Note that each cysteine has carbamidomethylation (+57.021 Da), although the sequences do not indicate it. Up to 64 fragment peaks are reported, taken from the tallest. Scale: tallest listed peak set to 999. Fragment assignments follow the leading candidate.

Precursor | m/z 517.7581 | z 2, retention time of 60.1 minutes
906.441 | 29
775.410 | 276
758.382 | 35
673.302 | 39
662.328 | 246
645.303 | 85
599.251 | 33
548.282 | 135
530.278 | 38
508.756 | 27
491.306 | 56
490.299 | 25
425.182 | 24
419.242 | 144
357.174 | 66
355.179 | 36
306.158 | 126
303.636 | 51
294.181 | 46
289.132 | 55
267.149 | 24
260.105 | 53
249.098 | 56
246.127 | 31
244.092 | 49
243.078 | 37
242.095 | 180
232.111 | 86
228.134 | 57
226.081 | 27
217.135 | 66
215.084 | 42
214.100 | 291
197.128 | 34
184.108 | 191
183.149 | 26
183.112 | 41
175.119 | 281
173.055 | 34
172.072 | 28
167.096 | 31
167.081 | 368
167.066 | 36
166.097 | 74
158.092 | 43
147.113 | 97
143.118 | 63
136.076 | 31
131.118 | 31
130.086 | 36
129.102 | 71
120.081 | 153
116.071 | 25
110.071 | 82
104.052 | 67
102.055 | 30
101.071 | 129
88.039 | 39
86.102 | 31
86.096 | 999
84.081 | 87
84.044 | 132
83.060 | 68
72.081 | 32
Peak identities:
- 84.044: Imm-E-H2O
- 86.096: Imm-L/I
- 101.071: a1
- 102.055: Imm-E
- 104.052: Imm-M
- 158.092: y1-NH3
- 175.119: y1
- 226.081: internal NE-H2O
- 228.134: internal LN
- 232.111: a2
- 242.095: b2-H2O
- 243.078: b2-NH3
- 244.092: internal NE
- 260.105: b2
- 289.132: y2-NH3
- 306.158: y2
- 355.179: b3-H2O
- 357.174: internal LNE
- 419.242: y3
- 508.756: parent-H2O++
- 530.278: y4-H2O
- 548.282: y4
- 599.251: b5-NH3
- 645.303: y5-NH3
- 662.328: y5
- 758.382: y6-NH3
- 775.410: y6
- 906.441: y7
Peptide call: QMLNELMR
Confidence: 0.99
Calculated monoisotopic mass: 1033.5049 Da
Error: -3.1 ppm
Explained intensity: 59%
Source protein: Pericentriolar material 1 protein (PCM1, Q15154)
Species: Homo sapiens
Precursor neutral mass: 1033.502 Da

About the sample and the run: Organisms in this study: Caenorhabditis elegans and Homo sapiens. Proteolytic enzyme: trypsin. The fragmentation method was HCD, and the measurements were made on Q Exactive HF.